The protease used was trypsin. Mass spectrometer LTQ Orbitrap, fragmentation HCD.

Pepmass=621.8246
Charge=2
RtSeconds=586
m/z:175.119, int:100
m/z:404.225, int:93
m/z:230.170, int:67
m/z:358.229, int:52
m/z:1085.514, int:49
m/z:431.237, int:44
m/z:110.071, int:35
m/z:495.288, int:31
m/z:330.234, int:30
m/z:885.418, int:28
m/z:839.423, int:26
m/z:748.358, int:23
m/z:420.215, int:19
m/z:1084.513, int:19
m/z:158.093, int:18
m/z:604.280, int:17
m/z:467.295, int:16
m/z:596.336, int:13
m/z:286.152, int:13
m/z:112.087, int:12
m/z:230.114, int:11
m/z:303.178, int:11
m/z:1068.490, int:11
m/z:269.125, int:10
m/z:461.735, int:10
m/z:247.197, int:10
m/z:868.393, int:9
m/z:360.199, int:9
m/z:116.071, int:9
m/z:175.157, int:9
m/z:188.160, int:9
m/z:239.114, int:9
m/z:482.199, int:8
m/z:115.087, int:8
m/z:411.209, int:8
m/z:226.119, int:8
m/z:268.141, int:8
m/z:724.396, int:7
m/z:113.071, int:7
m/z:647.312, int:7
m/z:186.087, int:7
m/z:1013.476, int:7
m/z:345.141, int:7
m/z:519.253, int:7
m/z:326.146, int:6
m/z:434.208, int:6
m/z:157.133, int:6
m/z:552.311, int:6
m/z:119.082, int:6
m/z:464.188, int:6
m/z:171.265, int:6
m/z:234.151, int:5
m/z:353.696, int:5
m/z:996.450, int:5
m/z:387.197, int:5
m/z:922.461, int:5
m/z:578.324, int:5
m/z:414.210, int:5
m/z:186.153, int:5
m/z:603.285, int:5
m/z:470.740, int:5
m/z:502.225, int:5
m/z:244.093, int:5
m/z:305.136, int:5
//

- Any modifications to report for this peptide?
  Yes, this peptide has a TMT 6/10/11-plex tag on the N-terminus.

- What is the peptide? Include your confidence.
  (+229.16)-QHTQDTQR
Conf.: 99%

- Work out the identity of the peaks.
  175.119  y1+
404.225  y3+
230.170  cleaved tag
358.229  b1+
110.071  imm(H)
495.288  b2+
330.234  a1+
885.418  y7+
839.423  b5+
748.358  y6+
420.215  b5++
158.093  y1-NH3+
467.295  a2+
596.336  b3+
286.152  y2-NH3+
112.087  imm(R-NH3)
230.114  internal-TQ
303.178  y2+
461.735  b6-H2O++
868.393  y7-NH3+
239.114  internal-HT
482.199  internal-HTQD
411.209  b5-H2O++
724.396  b4+
647.312  y5+
345.141  internal-TQD
519.253  y4+
434.208  y7-H2O++
353.696  b4-H2O++
387.197  y3-NH3+
922.461  b6-H2O+
578.324  b3-H2O+
470.740  b6++
502.225  y4-NH3+
244.093  internal-QD

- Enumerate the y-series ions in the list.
  y1, y2, y3, y4, y5, y6 and y7.